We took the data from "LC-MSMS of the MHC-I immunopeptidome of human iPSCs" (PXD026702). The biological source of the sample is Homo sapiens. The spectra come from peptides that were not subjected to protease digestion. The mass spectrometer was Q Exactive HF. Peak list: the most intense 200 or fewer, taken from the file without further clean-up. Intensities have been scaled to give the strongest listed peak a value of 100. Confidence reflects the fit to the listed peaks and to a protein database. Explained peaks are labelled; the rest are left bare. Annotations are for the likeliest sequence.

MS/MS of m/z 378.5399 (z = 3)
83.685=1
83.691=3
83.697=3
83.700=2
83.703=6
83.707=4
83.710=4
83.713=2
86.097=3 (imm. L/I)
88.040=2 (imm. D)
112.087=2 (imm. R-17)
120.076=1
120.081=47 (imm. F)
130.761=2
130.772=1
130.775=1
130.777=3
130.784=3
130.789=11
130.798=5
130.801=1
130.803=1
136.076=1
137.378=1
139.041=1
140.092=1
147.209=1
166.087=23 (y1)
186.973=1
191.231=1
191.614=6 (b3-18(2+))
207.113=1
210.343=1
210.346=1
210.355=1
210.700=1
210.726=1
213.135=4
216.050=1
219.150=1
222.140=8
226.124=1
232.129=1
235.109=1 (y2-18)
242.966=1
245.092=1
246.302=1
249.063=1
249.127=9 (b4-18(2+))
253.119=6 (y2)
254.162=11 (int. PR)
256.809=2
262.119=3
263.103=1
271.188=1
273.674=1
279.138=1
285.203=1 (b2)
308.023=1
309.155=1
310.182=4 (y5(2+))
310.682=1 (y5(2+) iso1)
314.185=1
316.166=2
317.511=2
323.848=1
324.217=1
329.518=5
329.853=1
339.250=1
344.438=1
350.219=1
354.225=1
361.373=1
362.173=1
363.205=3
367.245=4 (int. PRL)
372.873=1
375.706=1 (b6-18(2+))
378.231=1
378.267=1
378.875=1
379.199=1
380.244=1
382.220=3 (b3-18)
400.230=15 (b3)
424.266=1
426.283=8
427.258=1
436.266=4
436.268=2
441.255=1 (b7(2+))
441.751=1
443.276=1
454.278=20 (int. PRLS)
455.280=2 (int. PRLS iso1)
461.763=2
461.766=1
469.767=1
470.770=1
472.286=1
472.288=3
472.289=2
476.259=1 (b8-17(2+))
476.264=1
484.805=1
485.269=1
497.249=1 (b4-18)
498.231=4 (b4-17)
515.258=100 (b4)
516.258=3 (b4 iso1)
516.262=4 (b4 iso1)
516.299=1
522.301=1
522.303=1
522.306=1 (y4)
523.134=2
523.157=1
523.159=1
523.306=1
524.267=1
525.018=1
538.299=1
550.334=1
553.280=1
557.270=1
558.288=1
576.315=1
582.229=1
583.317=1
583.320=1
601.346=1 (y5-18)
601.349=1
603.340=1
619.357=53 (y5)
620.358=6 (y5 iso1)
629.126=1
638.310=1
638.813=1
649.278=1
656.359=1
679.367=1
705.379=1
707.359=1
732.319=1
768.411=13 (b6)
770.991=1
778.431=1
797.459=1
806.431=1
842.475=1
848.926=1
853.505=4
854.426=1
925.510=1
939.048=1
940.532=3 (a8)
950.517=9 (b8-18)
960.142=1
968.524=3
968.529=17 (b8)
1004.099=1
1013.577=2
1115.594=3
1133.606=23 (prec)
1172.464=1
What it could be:
1. RKDDPRLSF (confidence 0.99)
PTMs: none
Share of listed intensity explained: 71%
Bonds covered: 7 of 8
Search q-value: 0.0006
Organism: Homo sapiens
Measured neutral mass: 1132.598 Da